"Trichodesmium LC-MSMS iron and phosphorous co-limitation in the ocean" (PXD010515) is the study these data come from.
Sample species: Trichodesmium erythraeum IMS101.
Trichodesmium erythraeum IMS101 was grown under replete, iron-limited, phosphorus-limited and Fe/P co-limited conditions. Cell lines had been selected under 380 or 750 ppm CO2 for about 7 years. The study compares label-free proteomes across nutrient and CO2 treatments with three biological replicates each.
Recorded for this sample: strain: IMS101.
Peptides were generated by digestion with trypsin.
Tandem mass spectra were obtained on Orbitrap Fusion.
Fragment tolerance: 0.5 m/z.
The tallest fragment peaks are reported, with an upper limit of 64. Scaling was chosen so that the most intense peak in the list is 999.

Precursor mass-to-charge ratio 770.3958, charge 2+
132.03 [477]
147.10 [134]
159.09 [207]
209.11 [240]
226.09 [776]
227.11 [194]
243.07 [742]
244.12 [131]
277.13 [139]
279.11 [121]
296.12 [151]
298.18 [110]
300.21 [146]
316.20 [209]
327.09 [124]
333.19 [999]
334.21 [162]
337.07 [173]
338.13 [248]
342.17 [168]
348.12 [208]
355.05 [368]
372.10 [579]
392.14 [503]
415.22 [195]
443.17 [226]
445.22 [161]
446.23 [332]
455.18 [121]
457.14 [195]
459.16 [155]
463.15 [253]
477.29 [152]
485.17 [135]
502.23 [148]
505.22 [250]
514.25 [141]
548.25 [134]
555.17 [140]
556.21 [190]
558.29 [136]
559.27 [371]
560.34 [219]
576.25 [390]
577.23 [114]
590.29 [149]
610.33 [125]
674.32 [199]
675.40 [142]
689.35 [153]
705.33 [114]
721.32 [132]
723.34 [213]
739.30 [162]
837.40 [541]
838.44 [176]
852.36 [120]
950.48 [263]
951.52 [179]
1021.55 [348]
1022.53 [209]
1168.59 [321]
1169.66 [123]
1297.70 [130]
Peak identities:
- y1 +K, 147.10
- y2 +W, 333.19
- y3 +I, 446.23
- y4 +L, 559.27
- y5 +D, 674.32
- y6 +Y, 837.40
- y7 +L, 950.48
- y8 +A, 1021.55
- y9 +F, 1168.59
- y10 +E, 1297.70
- b2 +NQ, 243.07
- b3 +E, 372.10
- b5 +FA, 590.29
- b2-NH3, 226.09
- b3-NH3, 355.05
- b4-NH3 or y8-H2O^2+, 502.23
- imm(W), 159.09
- y6 isotope, 838.44
- y7 isotope, 951.52
- y8 isotope, 1022.53
- y9 isotope, 1169.66
Peptide matches:
* NQEFALYDLIWK [99%]
Modified residues: none
Chemical formula: C74H106N16O20
Calculated monoisotopic mass: 1538.7769 Da
Explained intensity: 48%
Protein: DNA topoisomerase 1 (topA, Q11AC4)
Species: Trichodesmium erythraeum
Neutral mass: 1538.777 Da